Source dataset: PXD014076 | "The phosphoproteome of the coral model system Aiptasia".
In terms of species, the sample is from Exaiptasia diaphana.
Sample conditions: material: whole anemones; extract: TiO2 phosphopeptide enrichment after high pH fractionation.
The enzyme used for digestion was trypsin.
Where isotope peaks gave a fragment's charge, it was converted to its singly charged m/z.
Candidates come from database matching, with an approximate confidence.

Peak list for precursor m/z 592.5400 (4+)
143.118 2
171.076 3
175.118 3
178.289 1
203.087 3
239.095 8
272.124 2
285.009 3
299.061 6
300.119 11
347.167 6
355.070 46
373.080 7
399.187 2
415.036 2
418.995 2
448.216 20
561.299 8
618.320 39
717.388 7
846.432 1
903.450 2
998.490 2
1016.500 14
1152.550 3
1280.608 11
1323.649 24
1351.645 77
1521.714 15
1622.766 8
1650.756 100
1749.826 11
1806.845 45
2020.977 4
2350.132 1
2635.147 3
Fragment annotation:
y(1) +R	175.12
y(3) +GD	347.17
y(4) +T	448.22
y(5) +I	561.30
y(6) +G	618.32
y(7) +V	717.39
y(8) +E	846.43
y(9) +G	903.45
y(10) +P(+15.99)	1016.50
b(11)	1152.55
b(13) +AG	1280.61
b(14) +A	1351.65
b(16) +P(+15.99)G	1521.71
b(17) +E	1650.76
b(18) +V	1749.83
b(19) +G	1806.85
b(21) +IT	2020.98
y(10)-H2O	998.49
a(14)	1323.65
a(17)	1622.77
P(+15.99)G internal	171.08
P(+15.99)GE internal	300.12
P(+15.99)GEV internal	399.19
Top hit: GRP(+15.99)GQQGRP(+15.99)GEAGAP(+15.99)GEVGITGDR (very low)
Measured neutral mass: 2366.131 Da